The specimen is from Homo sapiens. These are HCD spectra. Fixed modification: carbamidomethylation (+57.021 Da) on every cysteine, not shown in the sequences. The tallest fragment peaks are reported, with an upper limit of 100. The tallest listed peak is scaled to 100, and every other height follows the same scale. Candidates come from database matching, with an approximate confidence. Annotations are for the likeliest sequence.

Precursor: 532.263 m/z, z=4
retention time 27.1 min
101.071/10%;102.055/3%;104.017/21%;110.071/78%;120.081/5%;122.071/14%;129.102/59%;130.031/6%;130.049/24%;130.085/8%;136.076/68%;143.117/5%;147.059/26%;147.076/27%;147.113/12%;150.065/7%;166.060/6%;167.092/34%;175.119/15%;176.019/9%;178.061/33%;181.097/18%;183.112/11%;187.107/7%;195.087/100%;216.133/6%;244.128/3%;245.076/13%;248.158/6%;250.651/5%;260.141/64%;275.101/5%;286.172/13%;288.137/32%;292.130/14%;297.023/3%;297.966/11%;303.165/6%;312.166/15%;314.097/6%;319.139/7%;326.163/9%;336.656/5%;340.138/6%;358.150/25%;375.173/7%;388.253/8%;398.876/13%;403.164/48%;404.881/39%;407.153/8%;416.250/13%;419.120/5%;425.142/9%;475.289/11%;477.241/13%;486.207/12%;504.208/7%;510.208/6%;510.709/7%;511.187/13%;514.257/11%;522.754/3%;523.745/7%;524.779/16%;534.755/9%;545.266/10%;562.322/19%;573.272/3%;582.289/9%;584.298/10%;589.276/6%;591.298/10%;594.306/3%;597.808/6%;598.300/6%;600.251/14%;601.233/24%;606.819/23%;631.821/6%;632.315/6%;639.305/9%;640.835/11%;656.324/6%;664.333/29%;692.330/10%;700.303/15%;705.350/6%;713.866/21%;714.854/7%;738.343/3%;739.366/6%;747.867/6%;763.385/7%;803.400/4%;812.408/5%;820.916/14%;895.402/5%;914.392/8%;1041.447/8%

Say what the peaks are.
147.076 (y1 +Q), 388.253 (y3 +KL), 475.289 (y4 +S), 562.322 (y5 +S), 606.819 (y10++), 404.881 (y10+++), 664.333 (y11++ +D), 713.866 (y12++ +V), 820.916 (y14++ +N(+0.98)V), 195.087 (b2 +GH), 358.150 (b3 +Y), 486.207 (b4 +Q), 601.233 (b5 +N(+0.98)), 700.303 (b6 +V), 914.392 (b8 +VD), 130.049 (y1-NH3), 597.808 (y10-H2O++), 598.300 (y10-NH3++), 705.350 (y12-NH3++), 812.408 (y14-NH3++), 340.138 (b3-H2O), 167.092 (a2), 216.133 (int(SK)), 292.130 (int(YQ)), 303.165 (int(SSK)), 407.153 (int(YQN(+0.98))), 416.250 (int(SSKL)), 514.257 (int(VREE)), 101.071 (immonium Q), 102.055 (immonium E), 110.071 (immonium H), 136.076 (immonium Y)

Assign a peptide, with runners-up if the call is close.
GHYQN(+0.98)VVDVREEHSSKLQ
Estimated confidence: confident, 99%
Next best: nothing close

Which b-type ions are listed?
b2, b3, b4, b5, b6 and b8.

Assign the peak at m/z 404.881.
It is y10+++ at m/z 404.881: the last 10 residues (VREEHSSKLQ), charge 3+.

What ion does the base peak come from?
For m/z 195.087, the assignment is b2: the first 2 residues (GH), charge 1+.